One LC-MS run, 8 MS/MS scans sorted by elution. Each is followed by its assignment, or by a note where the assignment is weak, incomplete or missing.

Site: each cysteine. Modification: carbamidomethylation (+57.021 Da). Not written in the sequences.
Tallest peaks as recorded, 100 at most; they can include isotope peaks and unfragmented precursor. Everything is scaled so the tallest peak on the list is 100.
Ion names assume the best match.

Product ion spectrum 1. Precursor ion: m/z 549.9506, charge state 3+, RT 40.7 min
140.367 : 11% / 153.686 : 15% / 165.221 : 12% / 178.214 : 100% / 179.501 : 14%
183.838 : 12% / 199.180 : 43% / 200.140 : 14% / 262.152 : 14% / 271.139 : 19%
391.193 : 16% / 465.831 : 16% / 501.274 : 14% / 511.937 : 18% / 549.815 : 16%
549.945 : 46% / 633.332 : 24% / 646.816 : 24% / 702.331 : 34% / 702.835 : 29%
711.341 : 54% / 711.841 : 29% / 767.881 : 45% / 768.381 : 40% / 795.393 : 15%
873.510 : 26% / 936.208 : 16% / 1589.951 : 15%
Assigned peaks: 262.15 y2 +SR, 391.19 y3 +E, 633.33 y4 +K[+114.0429], 646.82 y9^2, 711.34 y10^2 +E, 767.88 y11^2 +I, 702.33 y10-18^2, 199.18 a2, 702.84 y10-18^2 M+1, 711.84 y10^2 M+1, 768.38 y11^2 M+1
Assignment: LIEKECLEK[+114.0429]ESR
Chance of being right: 90%
Alternative assignments: LIEK[+114.0429]ECLEKESR (5%)
Mass error: +0.1 ppm; Backbone bonds with an ion: 6 of 11

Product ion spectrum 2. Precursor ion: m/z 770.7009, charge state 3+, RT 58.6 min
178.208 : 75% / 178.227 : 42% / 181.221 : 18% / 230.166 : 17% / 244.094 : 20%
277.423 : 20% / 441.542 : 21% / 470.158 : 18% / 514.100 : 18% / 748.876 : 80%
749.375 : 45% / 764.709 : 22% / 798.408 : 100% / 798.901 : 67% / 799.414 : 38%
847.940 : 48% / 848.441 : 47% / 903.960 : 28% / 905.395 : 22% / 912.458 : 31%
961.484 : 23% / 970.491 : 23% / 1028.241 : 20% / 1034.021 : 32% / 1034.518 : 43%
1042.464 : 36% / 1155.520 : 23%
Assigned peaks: 905.40 y7, 1042.46 y8 +H, 1155.52 y9 +L, 748.88 y11^2 +K[+114.0429]V, 798.41 y12^2 +V, 847.94 y13^2 +V, 1034.02 y16^2 +EDQ, 244.09 b2 +EN, 470.16 b4-18, 764.71 prec-18^3, 749.38 y11^2 M+1, 848.44 y13^2 M+1, 1034.52 y16^2 M+1
Assignment: ENEDQVVK[+114.0429]VLHDAQQQCR
Chance of being right: 90%
Mass error: -0.4 ppm; Backbone bonds with an ion: 7 of 17

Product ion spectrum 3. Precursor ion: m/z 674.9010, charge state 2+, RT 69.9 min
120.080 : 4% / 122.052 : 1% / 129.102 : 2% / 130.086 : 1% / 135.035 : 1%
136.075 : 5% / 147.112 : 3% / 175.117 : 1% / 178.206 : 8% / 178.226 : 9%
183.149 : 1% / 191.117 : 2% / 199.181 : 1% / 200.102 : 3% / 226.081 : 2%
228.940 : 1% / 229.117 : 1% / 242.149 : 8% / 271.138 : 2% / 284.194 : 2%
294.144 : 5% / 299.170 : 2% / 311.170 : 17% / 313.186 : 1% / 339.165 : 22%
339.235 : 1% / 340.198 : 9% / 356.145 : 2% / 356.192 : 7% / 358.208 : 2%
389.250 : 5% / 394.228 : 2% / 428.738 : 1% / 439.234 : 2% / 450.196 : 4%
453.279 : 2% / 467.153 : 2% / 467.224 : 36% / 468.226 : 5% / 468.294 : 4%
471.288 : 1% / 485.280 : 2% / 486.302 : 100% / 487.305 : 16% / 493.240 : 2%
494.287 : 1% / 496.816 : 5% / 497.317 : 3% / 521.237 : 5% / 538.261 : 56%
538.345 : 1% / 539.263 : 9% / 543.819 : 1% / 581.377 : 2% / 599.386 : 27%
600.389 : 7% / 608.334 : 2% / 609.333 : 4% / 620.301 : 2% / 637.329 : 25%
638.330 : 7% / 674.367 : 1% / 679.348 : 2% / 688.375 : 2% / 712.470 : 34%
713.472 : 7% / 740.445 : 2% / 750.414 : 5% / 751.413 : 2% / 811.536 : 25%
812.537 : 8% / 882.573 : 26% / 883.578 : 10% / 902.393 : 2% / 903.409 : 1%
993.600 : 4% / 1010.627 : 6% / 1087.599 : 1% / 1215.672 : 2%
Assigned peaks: 147.11 y1 +K, 389.25 y2 +K[+114.0429], 358.21 b4, 486.30 b5 +K, 129.10 y1-18, 130.09 y1-17, 340.20 b4-18, 468.29 b5-18, 120.08 imm. F, 487.31 b5 M+1
Assignment: KGTAKVDFLK[+114.0429]K
Chance of being right: 70%
Alternative assignments: KGTAKVDFLKK[+114.0429] (15%)

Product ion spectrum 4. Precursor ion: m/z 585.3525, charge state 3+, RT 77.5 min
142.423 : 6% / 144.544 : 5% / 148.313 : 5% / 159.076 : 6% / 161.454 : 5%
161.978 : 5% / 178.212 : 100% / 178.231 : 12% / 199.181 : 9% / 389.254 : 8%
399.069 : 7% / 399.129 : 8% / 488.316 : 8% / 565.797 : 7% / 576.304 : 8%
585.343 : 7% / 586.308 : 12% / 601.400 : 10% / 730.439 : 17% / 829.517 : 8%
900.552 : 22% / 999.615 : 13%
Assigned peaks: 389.25 y2 +K[+114.0429]K, 488.32 y3 +V, 601.40 y4 +L, 730.44 y5 +E, 829.52 y6 +V, 900.55 y7 +A, 999.62 y8 +V, 199.18 a2
Assignment: ILTDVNVVAVELVK[+114.0429]K
Chance of being right: 95%
Mass error: +0.4 ppm; Backbone bonds with an ion: 7 of 14

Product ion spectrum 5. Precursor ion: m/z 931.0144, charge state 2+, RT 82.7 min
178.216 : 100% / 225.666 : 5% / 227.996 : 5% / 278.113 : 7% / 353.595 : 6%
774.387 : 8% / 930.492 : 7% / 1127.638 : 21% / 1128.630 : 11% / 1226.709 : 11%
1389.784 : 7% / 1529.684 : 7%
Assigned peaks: 1127.64 y9, 1226.71 y10 +V, 1389.78 y11 +Y
Assignment: ATLWYVPLSLK[+114.0429]NVDK
Chance of being right: 55%
Alternative assignments: ATLWYVPLSLKNVDK[+114.0429] (5%)

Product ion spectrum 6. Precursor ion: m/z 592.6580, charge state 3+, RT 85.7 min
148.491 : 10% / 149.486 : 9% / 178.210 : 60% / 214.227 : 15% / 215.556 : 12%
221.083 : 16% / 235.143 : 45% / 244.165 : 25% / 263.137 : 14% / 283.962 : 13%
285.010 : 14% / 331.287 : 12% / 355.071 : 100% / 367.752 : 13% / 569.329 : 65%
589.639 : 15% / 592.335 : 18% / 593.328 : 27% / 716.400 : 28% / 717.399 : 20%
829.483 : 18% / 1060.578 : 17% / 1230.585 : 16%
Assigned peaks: 244.17 y2 +PK, 569.33 y5 +PDL, 716.40 y6 +F, 829.48 y7 +L, 263.14 b2 +YV, 1060.58 b8, 235.14 a2, 717.40 y6 M+1
Assignment: YVEK[+114.0429]LEALFPDLPK
Chance of being right: 90%
Mass error: +0.9 ppm; Backbone bonds with an ion: 5 of 13

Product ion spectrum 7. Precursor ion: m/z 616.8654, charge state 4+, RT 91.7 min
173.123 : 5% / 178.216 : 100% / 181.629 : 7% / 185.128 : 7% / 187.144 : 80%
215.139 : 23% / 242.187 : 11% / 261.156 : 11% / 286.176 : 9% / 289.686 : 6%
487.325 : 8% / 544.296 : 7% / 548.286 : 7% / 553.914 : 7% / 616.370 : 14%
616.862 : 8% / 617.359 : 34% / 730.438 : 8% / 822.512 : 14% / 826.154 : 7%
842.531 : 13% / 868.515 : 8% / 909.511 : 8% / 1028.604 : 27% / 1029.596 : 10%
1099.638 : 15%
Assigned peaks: 261.16 y2 +NK, 487.33 y4 +II, 842.53 y7 +IIE, 1028.60 y9 +GE, 1099.64 y10 +A, 215.14 b2 +TL, 286.18 b3 +A, 187.14 a2, 616.86 prec^4, 185.13 LA internal, 242.19 IK internal
Assignment: TLALIKPDAISK[+114.0429]AGEIIEIINK
Chance of being right: 55%
Alternative assignments: TLALIK[+114.0429]PDAISKAGEIIEIINK (30%)

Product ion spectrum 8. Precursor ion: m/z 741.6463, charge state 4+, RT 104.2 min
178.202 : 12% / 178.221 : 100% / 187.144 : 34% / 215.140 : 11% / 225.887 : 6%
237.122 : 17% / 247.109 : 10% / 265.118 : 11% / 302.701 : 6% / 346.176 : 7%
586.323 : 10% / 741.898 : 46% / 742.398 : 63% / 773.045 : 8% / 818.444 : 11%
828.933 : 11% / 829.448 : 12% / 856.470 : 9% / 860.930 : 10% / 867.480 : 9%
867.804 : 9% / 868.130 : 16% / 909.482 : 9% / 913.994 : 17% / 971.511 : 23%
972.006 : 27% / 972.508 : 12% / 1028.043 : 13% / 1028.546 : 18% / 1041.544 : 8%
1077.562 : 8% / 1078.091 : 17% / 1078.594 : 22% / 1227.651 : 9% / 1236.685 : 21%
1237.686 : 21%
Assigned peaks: 586.32 y5, 828.93 y14^2, 913.99 y16^2 +GL, 971.51 y17^2 +D, 1028.04 y18^2 +I, 1077.56 y19^2 +V, 818.44 y21^3 +GK[+114.0429], 867.48 y22^3 +F, 265.12 b2 +YT, 909.48 b7, 247.11 b2-18, 346.18 b3-18, 237.12 a2, 972.01 y17^2 M+1, 972.51 y17^2 M+2, 1028.55 y18^2 M+1
Assignment: YTVFGK[+114.0429]VIDGLETLDELEKLPVNEK
Chance of being right: 90%
Mass error: +0.7 ppm; Backbone bonds with an ion: 9 of 24

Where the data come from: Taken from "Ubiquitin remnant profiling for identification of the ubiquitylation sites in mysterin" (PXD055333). Biological source: Homo sapiens. Recorded for this sample: strain: HEK293T; material: cells; genotype: mysterin RING finger mutant (H4014N) overexpression; extract: K-ε-GG ubiquitin remnant peptide enrichment. The proteins were cleaved with trypsin. Acquired on Orbitrap Fusion Lumos with HCD.